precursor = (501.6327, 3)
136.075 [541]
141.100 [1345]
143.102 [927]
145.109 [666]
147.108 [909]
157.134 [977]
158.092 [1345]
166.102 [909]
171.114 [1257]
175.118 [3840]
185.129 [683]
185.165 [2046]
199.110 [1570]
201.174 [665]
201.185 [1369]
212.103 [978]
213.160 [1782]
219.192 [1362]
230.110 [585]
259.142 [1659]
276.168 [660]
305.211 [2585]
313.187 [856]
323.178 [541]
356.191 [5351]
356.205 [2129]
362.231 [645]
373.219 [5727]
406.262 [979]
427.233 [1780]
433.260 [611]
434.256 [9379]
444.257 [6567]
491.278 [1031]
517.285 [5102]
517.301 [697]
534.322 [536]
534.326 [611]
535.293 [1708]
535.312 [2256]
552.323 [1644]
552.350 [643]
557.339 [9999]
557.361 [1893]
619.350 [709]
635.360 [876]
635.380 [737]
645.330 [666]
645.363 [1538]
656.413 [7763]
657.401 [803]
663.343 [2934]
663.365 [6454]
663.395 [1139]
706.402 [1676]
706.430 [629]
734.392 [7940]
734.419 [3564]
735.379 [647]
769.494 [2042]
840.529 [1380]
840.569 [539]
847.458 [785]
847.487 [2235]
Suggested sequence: (+304.21)-ETQALVLAPTR
Match confidence: 99%
Precursor mass error: -0.5 ppm
Matched intensity: 73%
Backbone bonds with an ion: 10 of 10
Taxon: Felis catus
Neutral mass: 1501.876 Da
Order not shown by the fragments: none
Ion assignments:
mz,ion
157.134,internal AL-CO
158.092,y(1)-NH3
171.114,internal PT-CO
175.118,y(1)
185.129,internal AL
185.165,internal LV-CO
199.110,internal PT
213.160,internal LV
259.142,y(2)-NH3
276.168,y(2)
305.211,tag ion
313.187,internal QAL
356.191,y(3)-NH3
373.219,y(3)
406.262,a(1)
427.233,y(4)-NH3
434.256,b(1)
444.257,y(4)
517.285,b(2)-H2O
535.312,b(2)
557.339,y(5)
635.360,a(3)
645.363,b(3)-H2O
656.413,y(6)
663.365,b(3)
706.402,a(4)
734.392,b(4)
769.494,y(7)
840.529,y(8)
847.487,b(5)

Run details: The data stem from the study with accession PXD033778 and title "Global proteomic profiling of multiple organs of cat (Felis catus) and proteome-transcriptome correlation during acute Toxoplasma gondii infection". The biological material was derived from Felis catus. The protein sample was treated with trypsin for digestion. Mass spectrometer: TripleTOF 5600.